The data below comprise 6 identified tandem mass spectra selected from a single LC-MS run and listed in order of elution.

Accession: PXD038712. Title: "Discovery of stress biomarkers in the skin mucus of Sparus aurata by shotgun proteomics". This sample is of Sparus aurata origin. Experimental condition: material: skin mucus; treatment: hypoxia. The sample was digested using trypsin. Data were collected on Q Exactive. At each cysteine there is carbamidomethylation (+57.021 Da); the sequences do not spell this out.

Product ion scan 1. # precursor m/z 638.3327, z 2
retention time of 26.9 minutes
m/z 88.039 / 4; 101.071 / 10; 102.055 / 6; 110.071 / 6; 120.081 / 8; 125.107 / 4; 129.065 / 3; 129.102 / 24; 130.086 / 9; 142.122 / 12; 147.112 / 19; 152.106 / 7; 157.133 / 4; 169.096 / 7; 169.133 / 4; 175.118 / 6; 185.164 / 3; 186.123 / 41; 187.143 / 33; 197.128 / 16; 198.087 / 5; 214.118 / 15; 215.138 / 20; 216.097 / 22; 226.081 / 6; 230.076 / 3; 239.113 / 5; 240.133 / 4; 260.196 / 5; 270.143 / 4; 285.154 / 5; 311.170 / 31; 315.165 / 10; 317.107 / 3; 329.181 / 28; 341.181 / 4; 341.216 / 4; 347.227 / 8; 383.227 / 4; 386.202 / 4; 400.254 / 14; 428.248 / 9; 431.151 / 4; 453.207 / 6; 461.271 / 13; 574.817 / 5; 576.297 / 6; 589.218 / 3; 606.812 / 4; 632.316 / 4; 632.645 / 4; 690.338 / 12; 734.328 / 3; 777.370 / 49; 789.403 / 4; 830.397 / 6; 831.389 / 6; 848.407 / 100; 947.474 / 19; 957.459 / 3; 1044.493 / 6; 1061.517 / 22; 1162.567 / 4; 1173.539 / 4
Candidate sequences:
- LTNVASNDNSLK | 99%
Annotation:
m/z 88.039 / 4 immonium D; 101.071 / 10 ?; 102.055 / 6 ?; 110.071 / 6 ?; 120.081 / 8 ?; 125.107 / 4 ?; 129.065 / 3 ?; 129.102 / 24 y1-H2O; 130.086 / 9 y1-NH3; 142.122 / 12 ?; 147.112 / 19 y1; 152.106 / 7 ?; 157.133 / 4 ?; 169.096 / 7 ?; 169.133 / 4 ?; 175.118 / 6 ?; 185.164 / 3 ?; 186.123 / 41 int NV-CO; 187.143 / 33 a2; 197.128 / 16 b2-H2O; 198.087 / 5 int TN-H2O; 214.118 / 15 int NV; 215.138 / 20 b2; 216.097 / 22 int TN; 226.081 / 6 ?; 230.076 / 3 int ND; 239.113 / 5 ?; 240.133 / 4 ?; 260.196 / 5 y2; 270.143 / 4 ?; 285.154 / 5 int NVA; 311.170 / 31 b3-H2O; 315.165 / 10 int TNV; 317.107 / 3 int SND; 329.181 / 28 b3; 341.181 / 4 ?; 341.216 / 4 ?; 347.227 / 8 y3; 383.227 / 4 ?; 386.202 / 4 int TNVA; 400.254 / 14 a4; 428.248 / 9 b4; 431.151 / 4 int SNDN; 453.207 / 6 ?; 461.271 / 13 y4; 574.817 / 5 ?; 576.297 / 6 y5; 589.218 / 3 ?; 606.812 / 4 ?; 632.316 / 4 ?; 632.645 / 4 ?; 690.338 / 12 y6; 734.328 / 3 ?; 777.370 / 49 y7; 789.403 / 4 ?; 830.397 / 6 y8-H2O; 831.389 / 6 ?; 848.407 / 100 y8; 947.474 / 19 y9; 957.459 / 3 ?; 1044.493 / 6 y10-NH3; 1061.517 / 22 y10; 1162.567 / 4 y11; 1173.539 / 4 ?

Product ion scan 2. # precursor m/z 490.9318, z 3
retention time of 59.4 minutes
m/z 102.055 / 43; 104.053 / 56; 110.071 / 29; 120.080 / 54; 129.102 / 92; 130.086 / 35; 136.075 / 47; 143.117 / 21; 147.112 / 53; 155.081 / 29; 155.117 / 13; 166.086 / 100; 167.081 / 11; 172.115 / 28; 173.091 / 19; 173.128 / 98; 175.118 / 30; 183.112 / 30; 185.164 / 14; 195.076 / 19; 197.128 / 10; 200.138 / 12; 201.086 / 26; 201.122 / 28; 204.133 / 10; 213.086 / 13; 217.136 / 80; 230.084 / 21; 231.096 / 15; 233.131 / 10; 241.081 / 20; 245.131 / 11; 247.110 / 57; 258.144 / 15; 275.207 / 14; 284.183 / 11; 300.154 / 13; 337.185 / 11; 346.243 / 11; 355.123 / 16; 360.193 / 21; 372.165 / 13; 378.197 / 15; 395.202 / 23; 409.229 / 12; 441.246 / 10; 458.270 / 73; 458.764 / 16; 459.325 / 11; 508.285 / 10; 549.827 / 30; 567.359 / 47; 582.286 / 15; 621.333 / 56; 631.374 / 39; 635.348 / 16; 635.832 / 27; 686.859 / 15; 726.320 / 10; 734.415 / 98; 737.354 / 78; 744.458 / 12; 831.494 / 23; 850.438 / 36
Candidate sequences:
- EENPGISIGDIAKK | 99%
Annotation:
m/z 102.055 / 43 a1; 104.053 / 56 ?; 110.071 / 29 ?; 120.080 / 54 ?; 129.102 / 92 y1-H2O; 130.086 / 35 y1-NH3; 136.075 / 47 ?; 143.117 / 21 ?; 147.112 / 53 y1; 155.081 / 29 ?; 155.117 / 13 ?; 166.086 / 100 ?; 167.081 / 11 ?; 172.115 / 28 ?; 173.091 / 19 ?; 173.128 / 98 ?; 175.118 / 30 ?; 183.112 / 30 ?; 185.164 / 14 ?; 195.076 / 19 ?; 197.128 / 10 ?; 200.138 / 12 ?; 201.086 / 26 ?; 201.122 / 28 ?; 204.133 / 10 ?; 213.086 / 13 ?; 217.136 / 80 ?; 230.084 / 21 ?; 231.096 / 15 a2; 233.131 / 10 ?; 241.081 / 20 b2-H2O; 245.131 / 11 ?; 247.110 / 57 ?; 258.144 / 15 ?; 275.207 / 14 y2; 284.183 / 11 ?; 300.154 / 13 ?; 337.185 / 11 ?; 346.243 / 11 y3; 355.123 / 16 b3-H2O; 360.193 / 21 ?; 372.165 / 13 ?; 378.197 / 15 ?; 395.202 / 23 ?; 409.229 / 12 ?; 441.246 / 10 ?; 458.270 / 73 ?; 458.764 / 16 ?; 459.325 / 11 y4; 508.285 / 10 ?; 549.827 / 30 y11++; 567.359 / 47 ?; 582.286 / 15 ?; 621.333 / 56 ?; 631.374 / 39 y6; 635.348 / 16 ?; 635.832 / 27 ?; 686.859 / 15 ?; 726.320 / 10 ?; 734.415 / 98 ?; 737.354 / 78 ?; 744.458 / 12 y7; 831.494 / 23 y8; 850.438 / 36 ?

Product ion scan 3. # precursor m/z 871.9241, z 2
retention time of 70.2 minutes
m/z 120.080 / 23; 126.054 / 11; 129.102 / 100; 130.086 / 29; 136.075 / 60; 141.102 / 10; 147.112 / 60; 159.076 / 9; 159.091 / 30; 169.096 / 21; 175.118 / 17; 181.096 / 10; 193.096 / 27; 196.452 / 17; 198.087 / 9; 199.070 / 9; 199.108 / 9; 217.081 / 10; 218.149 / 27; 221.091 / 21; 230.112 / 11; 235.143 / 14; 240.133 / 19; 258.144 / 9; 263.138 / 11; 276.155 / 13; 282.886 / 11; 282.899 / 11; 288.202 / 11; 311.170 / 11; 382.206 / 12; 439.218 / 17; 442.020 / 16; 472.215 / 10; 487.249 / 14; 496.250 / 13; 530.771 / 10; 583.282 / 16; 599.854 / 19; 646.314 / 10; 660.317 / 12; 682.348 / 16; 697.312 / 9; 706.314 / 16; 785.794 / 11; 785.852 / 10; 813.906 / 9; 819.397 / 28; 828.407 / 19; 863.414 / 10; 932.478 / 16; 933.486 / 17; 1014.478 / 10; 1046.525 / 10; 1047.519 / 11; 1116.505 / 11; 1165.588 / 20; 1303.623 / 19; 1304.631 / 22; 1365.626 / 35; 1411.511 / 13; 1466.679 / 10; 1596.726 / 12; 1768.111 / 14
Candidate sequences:
- DRAEAYILNQEYEK selected as M+1 | 90%
Annotation:
m/z 120.080 / 23 ?; 126.054 / 11 ?; 129.102 / 100 y1-H2O; 130.086 / 29 y1-NH3; 136.075 / 60 immonium Y; 141.102 / 10 ?; 147.112 / 60 y1; 159.076 / 9 ?; 159.091 / 30 ?; 169.096 / 21 ?; 175.118 / 17 ?; 181.096 / 10 ?; 193.096 / 27 ?; 196.452 / 17 ?; 198.087 / 9 ?; 199.070 / 9 ?; 199.108 / 9 ?; 217.081 / 10 ?; 218.149 / 27 ?; 221.091 / 21 ?; 230.112 / 11 ?; 235.143 / 14 ?; 240.133 / 19 ?; 258.144 / 9 y2-H2O; 263.138 / 11 ?; 276.155 / 13 y2; 282.886 / 11 ?; 282.899 / 11 ?; 288.202 / 11 ?; 311.170 / 11 ?; 382.206 / 12 ?; 439.218 / 17 y3; 442.020 / 16 ?; 472.215 / 10 b4; 487.249 / 14 ?; 496.250 / 13 ?; 530.771 / 10 ?; 583.282 / 16 ?; 599.854 / 19 ?; 646.314 / 10 ?; 660.317 / 12 ?; 682.348 / 16 ?; 697.312 / 9 ?; 706.314 / 16 b6; 785.794 / 11 ?; 785.852 / 10 ?; 813.906 / 9 y13++; 819.397 / 28 b7; 828.407 / 19 ?; 863.414 / 10 ?; 932.478 / 16 b8; 933.486 / 17 b8 M+1; 1014.478 / 10 ?; 1046.525 / 10 b9; 1047.519 / 11 b9 M+1; 1116.505 / 11 ?; 1165.588 / 20 ?; 1303.623 / 19 b11; 1304.631 / 22 b11 M+1; 1365.626 / 35 ?; 1411.511 / 13 ?; 1466.679 / 10 b12; 1596.726 / 12 ?; 1768.111 / 14 ?

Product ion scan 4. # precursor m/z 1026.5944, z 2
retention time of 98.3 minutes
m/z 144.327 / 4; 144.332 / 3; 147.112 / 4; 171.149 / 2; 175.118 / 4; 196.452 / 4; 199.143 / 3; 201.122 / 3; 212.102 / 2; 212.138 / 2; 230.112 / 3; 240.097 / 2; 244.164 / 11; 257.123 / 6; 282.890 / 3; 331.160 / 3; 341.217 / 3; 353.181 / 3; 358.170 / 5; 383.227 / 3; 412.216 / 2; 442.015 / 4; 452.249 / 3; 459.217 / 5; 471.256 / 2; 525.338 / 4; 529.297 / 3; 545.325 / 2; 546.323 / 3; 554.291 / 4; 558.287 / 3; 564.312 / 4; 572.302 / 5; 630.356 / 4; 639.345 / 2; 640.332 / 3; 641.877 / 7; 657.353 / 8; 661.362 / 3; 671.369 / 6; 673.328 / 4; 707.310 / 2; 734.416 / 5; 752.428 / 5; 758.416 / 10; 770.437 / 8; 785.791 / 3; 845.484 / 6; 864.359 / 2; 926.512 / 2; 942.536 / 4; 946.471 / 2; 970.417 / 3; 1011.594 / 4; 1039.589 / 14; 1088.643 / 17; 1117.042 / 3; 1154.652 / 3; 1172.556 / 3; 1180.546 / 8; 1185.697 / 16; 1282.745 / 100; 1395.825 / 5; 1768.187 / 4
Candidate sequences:
- VVTTQQLPPPPQLQPAIPK | 99%
Annotation:
m/z 144.327 / 4 ?; 144.332 / 3 ?; 147.112 / 4 y1; 171.149 / 2 a2; 175.118 / 4 ?; 196.452 / 4 ?; 199.143 / 3 b2; 201.122 / 3 int VT; 212.102 / 2 int TQ-H2O; 212.138 / 2 ?; 230.112 / 3 int TQ; 240.097 / 2 ?; 244.164 / 11 y2; 257.123 / 6 int QQ; 282.890 / 3 ?; 331.160 / 3 int TTQ; 341.217 / 3 ?; 353.181 / 3 ?; 358.170 / 5 int TQQ; 383.227 / 3 b4-H2O; 412.216 / 2 ?; 442.015 / 4 ?; 452.249 / 3 ?; 459.217 / 5 int TTQQ; 471.256 / 2 int TQQL; 525.338 / 4 y5; 529.297 / 3 b5; 545.325 / 2 ?; 546.323 / 3 ?; 554.291 / 4 ?; 558.287 / 3 ?; 564.312 / 4 int PPQLQ; 572.302 / 5 ?; 630.356 / 4 int PPPPQL; 639.345 / 2 b6-H2O; 640.332 / 3 b6-NH3; 641.877 / 7 y12++; 657.353 / 8 b6; 661.362 / 3 int PPPQLQ; 671.369 / 6 ?; 673.328 / 4 ?; 707.310 / 2 ?; 734.416 / 5 ?; 752.428 / 5 b7-H2O; 758.416 / 10 ?; 770.437 / 8 b7; 785.791 / 3 ?; 845.484 / 6 ?; 864.359 / 2 ?; 926.512 / 2 ?; 942.536 / 4 ?; 946.471 / 2 ?; 970.417 / 3 ?; 1011.594 / 4 ?; 1039.589 / 14 ?; 1088.643 / 17 y10; 1117.042 / 3 ?; 1154.652 / 3 ?; 1172.556 / 3 ?; 1180.546 / 8 ?; 1185.697 / 16 y11; 1282.745 / 100 y12; 1395.825 / 5 y13; 1768.187 / 4 ?

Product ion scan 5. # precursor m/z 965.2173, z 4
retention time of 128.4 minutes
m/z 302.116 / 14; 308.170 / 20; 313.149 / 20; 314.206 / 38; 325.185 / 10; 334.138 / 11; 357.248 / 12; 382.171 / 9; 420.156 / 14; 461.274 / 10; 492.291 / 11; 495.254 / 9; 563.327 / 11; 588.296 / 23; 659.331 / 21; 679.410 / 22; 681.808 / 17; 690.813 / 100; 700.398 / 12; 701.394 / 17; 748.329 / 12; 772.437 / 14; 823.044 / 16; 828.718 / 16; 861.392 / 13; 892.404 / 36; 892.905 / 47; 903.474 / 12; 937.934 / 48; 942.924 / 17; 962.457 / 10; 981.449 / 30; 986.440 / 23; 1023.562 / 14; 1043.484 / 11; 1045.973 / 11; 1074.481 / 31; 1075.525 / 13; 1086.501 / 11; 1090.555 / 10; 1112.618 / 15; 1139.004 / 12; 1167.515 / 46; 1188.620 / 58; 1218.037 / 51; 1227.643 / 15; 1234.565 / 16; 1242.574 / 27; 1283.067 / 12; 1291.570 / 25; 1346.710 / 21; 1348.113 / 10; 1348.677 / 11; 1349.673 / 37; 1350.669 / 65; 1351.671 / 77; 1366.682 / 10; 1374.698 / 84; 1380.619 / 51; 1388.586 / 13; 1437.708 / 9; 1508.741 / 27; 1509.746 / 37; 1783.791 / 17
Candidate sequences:
- STYPELRDILWPNTSLSTPVQASSSEHSDAPSQEK | 90%
Annotation:
m/z 302.116 / 14 ?; 308.170 / 20 ?; 313.149 / 20 int PNT; 314.206 / 38 ?; 325.185 / 10 int PVQ; 334.138 / 11 b3-H2O; 357.248 / 12 ?; 382.171 / 9 ?; 420.156 / 14 ?; 461.274 / 10 ?; 492.291 / 11 ?; 495.254 / 9 ?; 563.327 / 11 ?; 588.296 / 23 y5; 659.331 / 21 y6; 679.410 / 22 ?; 681.808 / 17 ?; 690.813 / 100 ?; 700.398 / 12 ?; 701.394 / 17 ?; 748.329 / 12 ?; 772.437 / 14 ?; 823.044 / 16 ?; 828.718 / 16 y24+++; 861.392 / 13 y8; 892.404 / 36 y17++; 892.905 / 47 y17++ M+1; 903.474 / 12 ?; 937.934 / 48 ?; 942.924 / 17 y18++; 962.457 / 10 b8; 981.449 / 30 ?; 986.440 / 23 y19++; 1023.562 / 14 ?; 1043.484 / 11 ?; 1045.973 / 11 ?; 1074.481 / 31 ?; 1075.525 / 13 ?; 1086.501 / 11 y21++; 1090.555 / 10 ?; 1112.618 / 15 ?; 1139.004 / 12 ?; 1167.515 / 46 ?; 1188.620 / 58 b10; 1218.037 / 51 ?; 1227.643 / 15 ?; 1234.565 / 16 ?; 1242.574 / 27 y24++; 1283.067 / 12 ?; 1291.570 / 25 ?; 1346.710 / 21 a11; 1348.113 / 10 ?; 1348.677 / 11 ?; 1349.673 / 37 ?; 1350.669 / 65 ?; 1351.671 / 77 ?; 1366.682 / 10 ?; 1374.698 / 84 b11; 1380.619 / 51 ?; 1388.586 / 13 y13; 1437.708 / 9 ?; 1508.741 / 27 ?; 1509.746 / 37 ?; 1783.791 / 17 y17
Apparently also in the isolation window: SLLFTGEGESPCCMVDNYRPPQPLK, charge 3, m/z 965.79; its peaks: b3 314.206, y3 357.248, b4 461.274, y6 679.410, y9 1112.618, y10 1227.643

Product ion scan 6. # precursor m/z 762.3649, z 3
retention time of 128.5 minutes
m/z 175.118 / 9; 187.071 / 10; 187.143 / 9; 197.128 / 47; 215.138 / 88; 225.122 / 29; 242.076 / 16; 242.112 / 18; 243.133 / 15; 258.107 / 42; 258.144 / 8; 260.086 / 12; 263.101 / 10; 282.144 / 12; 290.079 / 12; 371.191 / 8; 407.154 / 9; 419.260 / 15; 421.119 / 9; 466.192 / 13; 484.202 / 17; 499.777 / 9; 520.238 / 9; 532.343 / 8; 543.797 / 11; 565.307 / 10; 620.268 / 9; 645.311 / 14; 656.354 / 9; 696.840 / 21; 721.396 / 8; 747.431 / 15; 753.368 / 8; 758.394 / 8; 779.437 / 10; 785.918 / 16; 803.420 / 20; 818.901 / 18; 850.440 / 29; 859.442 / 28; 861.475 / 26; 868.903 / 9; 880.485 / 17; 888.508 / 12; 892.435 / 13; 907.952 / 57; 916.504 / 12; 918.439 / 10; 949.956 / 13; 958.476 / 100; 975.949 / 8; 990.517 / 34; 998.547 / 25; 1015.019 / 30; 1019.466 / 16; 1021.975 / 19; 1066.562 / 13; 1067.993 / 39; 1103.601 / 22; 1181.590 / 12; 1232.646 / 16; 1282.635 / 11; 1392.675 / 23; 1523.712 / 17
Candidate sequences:
- EIGSDFLMCEIENGGTLGSKK | 99%
Annotation:
m/z 175.118 / 9 ?; 187.071 / 10 ?; 187.143 / 9 ?; 197.128 / 47 ?; 215.138 / 88 a2; 225.122 / 29 b2-H2O; 242.076 / 16 int GSD-H2O; 242.112 / 18 ?; 243.133 / 15 b2; 258.107 / 42 ?; 258.144 / 8 int IGS; 260.086 / 12 int GSD; 263.101 / 10 ?; 282.144 / 12 b3-H2O; 290.079 / 12 ?; 371.191 / 8 ?; 407.154 / 9 int GSDF; 419.260 / 15 y4; 421.119 / 9 int MCE; 466.192 / 13 ?; 484.202 / 17 b5-H2O; 499.777 / 9 ?; 520.238 / 9 ?; 532.343 / 8 y5; 543.797 / 11 ?; 565.307 / 10 ?; 620.268 / 9 ?; 645.311 / 14 ?; 656.354 / 9 ?; 696.840 / 21 y13++; 721.396 / 8 ?; 747.431 / 15 y8; 753.368 / 8 ?; 758.394 / 8 ?; 779.437 / 10 ?; 785.918 / 16 ?; 803.420 / 20 ?; 818.901 / 18 y15++; 850.440 / 29 ?; 859.442 / 28 ?; 861.475 / 26 y9; 868.903 / 9 ?; 880.485 / 17 ?; 888.508 / 12 ?; 892.435 / 13 y16++; 907.952 / 57 ?; 916.504 / 12 ?; 918.439 / 10 ?; 949.956 / 13 y17++; 958.476 / 100 ?; 975.949 / 8 ?; 990.517 / 34 y10; 998.547 / 25 ?; 1015.019 / 30 ?; 1019.466 / 16 ?; 1021.975 / 19 y19++; 1066.562 / 13 ?; 1067.993 / 39 ?; 1103.601 / 22 y11; 1181.590 / 12 ?; 1232.646 / 16 y12; 1282.635 / 11 ?; 1392.675 / 23 y13; 1523.712 / 17 y14
Apparently also in the isolation window: AGELTDEEVERVVTIMQNPR, charge 3, m/z 762.72; its peaks: y1 175.118, b3 258.107, b4 371.191, y5 645.311, y6 758.394, y7 859.442